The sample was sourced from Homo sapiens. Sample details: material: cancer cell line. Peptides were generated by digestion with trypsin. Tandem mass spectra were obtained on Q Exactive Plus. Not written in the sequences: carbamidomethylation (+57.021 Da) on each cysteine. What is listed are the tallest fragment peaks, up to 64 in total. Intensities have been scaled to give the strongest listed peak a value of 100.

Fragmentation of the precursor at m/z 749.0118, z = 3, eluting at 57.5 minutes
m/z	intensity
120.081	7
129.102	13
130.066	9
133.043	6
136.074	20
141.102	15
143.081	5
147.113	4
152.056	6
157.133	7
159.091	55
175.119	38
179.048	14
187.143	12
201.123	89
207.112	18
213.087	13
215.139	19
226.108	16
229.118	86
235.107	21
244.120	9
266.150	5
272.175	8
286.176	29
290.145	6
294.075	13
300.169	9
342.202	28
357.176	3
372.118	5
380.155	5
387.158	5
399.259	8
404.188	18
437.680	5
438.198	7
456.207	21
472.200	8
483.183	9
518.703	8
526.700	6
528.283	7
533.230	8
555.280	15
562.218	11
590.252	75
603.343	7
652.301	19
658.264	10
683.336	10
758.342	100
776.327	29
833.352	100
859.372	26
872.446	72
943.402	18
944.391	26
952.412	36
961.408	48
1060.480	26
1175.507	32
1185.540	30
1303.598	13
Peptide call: DLLWSDPDKDVQGWGENDR
Conf.: very strong
Precursor error: +2.3 ppm
Explained intensity: 72%
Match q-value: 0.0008
Neutral mass: 2244.014 Da
Annotated peaks:
y1 175.12
y2 290.15
y3 404.19
y4 533.23
y5 590.25
y6 776.33
y7 833.35
y8 961.41
y9 1060.48
y10 1175.51
y11 1303.60
y11++ 652.30
y13++ 758.34
y15++ 859.37
y16++ 952.41
b2 229.12
b3 342.20
b4 528.28
b10 1185.54
y3-NH3 387.16
y6-NH3++ 380.16
y8-H2O 943.40
y8-NH3 944.39
y8-H2O++ 472.20
a2 201.12
internal-DP 213.09
internal-LW-CO 272.18
internal-LW 300.17
internal-DPDK 456.21
internal-PDKDV 555.28
internal-PDKDVQ 683.34
immonium W 159.09